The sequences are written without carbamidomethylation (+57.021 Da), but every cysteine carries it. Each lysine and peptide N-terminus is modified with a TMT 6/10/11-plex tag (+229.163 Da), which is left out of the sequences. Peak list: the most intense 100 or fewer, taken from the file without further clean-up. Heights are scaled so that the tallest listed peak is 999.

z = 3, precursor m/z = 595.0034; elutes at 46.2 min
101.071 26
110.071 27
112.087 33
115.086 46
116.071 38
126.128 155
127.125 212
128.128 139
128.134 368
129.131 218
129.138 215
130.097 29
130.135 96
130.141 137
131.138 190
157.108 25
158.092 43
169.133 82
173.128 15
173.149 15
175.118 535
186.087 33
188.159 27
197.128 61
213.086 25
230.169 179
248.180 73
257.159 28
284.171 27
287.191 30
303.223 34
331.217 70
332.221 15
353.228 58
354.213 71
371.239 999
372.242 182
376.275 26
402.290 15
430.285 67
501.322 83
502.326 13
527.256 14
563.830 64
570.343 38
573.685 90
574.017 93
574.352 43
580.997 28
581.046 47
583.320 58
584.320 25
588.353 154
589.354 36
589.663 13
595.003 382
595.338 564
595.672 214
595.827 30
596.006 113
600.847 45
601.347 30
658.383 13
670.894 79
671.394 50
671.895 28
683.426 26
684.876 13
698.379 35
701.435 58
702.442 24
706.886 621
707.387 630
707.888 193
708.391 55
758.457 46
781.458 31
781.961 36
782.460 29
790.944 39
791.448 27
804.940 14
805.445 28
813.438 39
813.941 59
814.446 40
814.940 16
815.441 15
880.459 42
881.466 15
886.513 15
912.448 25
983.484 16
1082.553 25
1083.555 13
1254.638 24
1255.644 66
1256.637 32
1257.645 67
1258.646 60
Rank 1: TVASLGQGTRPDPVR
How sure: 0.99
PTMs: only the fixed ones
Chemical formula: C73[13C]4H132N23[15N]O24
Calculated mass: 1781.9951 Da
Intensity explained: 83%
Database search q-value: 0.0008
From protein: Probable ATP-dependent RNA helicase DDX10 (Ddx10, Q80Y44)
Location: 4-18
Observed mass: 1781.988 Da
Peaks accounted for:
371.24,y_3
707.39,b_12^2+ iso1
706.89,b_12^2+
595.34,parent^3+ iso1
175.12,y_1
595.00,parent^3+
128.13,tag reporter
129.13,tag reporter
129.14,tag reporter
595.67,parent^3+ iso2
127.13,tag reporter
707.89,b_12^2+ iso2
131.14,tag reporter
372.24,y_3 iso1
230.17,whole tag
126.13,tag reporter
588.35,b_4
128.13,tag reporter
130.14,tag reporter
596.01,parent^3+ iso3
130.14,tag reporter
501.32,b_3
169.13,int(PV-28)
354.21,y_3-17
331.22,b_1
430.29,b_2
197.13,int(PV)
353.23,y_3-18
701.44,b_5
583.32,y_5
708.39,b_12^2+ iso3
758.46,b_6
600.85,b_10^2+
158.09,y_1-17
880.46,y_8-17
570.34,b_4-18
589.35,b_4 iso1
698.38,b_12-17^2+
303.22,a_1
186.09,int(GQ)
112.09,immonium R-17
601.35,b_10^2+ iso1
257.16,y_2-17
683.43,b_5-18
101.07,immonium Q
157.11,y_1-18
584.32,y_5 iso1
213.09,int(PD)
702.44,b_5 iso1
402.29,a_2
881.47,y_8-17 iso1
332.22,b_1 iso1
886.51,b_7
804.94,b_14^2+
502.33,b_3 iso1

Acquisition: This sample is of Mus musculus origin. Recorded for this sample: material: CD4+ T cell blasts; extract: streptavidin affinity purification; mixed: p110δ-AviTag vs control pull-down, unstimulated vs TCR-stimulated. Cleavage enzyme: trypsin. Spectra from Q Exactive Plus, fragmentation method HCD.